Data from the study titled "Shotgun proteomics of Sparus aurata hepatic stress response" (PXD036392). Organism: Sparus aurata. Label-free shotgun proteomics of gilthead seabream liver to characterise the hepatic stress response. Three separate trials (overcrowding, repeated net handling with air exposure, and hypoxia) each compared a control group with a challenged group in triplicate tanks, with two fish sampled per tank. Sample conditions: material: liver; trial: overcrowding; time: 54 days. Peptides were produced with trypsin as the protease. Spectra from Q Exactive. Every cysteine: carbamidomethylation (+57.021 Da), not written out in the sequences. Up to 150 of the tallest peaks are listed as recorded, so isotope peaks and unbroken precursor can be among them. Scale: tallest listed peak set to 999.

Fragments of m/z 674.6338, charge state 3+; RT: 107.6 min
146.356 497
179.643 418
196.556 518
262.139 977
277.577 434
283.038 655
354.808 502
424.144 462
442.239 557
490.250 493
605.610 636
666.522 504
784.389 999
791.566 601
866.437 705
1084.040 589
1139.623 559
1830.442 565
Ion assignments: y2 262.139, y4 490.250, y6 784.389
Shortlist:
1) DNLDDHDHIYFFLDDK (confidence 60%)